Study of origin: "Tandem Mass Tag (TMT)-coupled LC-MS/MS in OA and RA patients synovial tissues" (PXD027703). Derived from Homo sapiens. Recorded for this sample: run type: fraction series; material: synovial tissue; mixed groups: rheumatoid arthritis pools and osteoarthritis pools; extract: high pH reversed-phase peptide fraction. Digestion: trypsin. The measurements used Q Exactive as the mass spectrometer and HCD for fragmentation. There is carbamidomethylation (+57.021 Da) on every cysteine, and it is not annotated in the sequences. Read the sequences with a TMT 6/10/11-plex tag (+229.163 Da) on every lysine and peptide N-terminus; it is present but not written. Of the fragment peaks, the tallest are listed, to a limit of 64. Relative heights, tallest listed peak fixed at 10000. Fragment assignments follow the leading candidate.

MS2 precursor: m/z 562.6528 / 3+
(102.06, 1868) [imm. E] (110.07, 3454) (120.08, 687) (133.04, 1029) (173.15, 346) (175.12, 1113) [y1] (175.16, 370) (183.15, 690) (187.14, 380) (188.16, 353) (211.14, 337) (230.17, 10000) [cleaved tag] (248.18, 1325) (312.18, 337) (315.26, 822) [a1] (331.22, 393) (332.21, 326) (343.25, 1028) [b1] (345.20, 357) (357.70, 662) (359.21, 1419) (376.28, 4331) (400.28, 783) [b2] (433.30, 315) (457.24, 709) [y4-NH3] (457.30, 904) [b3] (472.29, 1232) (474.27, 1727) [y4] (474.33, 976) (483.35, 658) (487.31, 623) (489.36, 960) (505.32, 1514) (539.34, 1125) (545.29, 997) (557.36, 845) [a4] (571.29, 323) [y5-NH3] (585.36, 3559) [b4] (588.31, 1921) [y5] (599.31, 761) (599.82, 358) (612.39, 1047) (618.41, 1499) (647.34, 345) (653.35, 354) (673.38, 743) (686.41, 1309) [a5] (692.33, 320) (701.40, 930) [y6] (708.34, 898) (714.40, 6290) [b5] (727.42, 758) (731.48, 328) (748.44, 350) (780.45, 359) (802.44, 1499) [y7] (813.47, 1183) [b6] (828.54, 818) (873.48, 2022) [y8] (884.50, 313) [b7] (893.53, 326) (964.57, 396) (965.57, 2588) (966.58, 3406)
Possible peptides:
1) LGGQEVATLNPTTR, probability 99%
Calculated mass: 1684.9311 Da | Cleavages seen: 11 of 13 | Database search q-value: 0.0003 | Taxon: Homo sapiens | Order not fixed by the main ion series: P11-T13